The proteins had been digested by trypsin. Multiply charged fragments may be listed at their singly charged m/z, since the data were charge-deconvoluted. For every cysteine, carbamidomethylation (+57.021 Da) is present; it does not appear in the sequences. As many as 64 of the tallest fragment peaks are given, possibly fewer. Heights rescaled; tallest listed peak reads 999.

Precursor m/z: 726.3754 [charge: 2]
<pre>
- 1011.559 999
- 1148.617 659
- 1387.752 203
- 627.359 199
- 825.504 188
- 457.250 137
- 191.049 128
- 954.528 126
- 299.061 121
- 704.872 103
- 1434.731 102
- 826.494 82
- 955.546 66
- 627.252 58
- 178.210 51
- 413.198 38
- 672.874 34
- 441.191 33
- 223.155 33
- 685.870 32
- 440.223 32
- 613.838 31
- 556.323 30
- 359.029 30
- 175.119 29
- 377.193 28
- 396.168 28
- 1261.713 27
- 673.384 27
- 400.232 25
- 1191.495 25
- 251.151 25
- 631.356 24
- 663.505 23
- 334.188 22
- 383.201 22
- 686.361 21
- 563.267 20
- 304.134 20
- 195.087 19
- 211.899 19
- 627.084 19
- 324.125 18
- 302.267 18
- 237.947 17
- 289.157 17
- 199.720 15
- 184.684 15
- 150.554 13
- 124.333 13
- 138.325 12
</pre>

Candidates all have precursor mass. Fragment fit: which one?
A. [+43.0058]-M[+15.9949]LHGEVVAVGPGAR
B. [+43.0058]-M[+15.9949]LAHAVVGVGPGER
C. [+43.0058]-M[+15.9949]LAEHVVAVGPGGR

A; [+43.0058]-M[+15.9949]LHGEVVAVGPGAR. Ion matches (b and y): 16 for A, 6 for B and 7 for C.

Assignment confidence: fairly confident
Matched peaks:
y1+: 175.119
b1+: 191.049
internal HG: 195.087
internal LH-CO: 223.155
internal LH: 251.151
b2+: 304.134
b3-CH4SO+: 377.193
y4-NH3+: 383.201
y4+: 400.232
b7++: 413.198
y5-NH3+: 440.223
b3+: 441.191
y5+: 457.250
y6+: 556.323
b5+: 627.252
y7+: 627.359
y13++: 631.356
y9+: 825.504
y10+: 954.528
y11+: 1011.559
y12+: 1148.617
y13+: 1261.713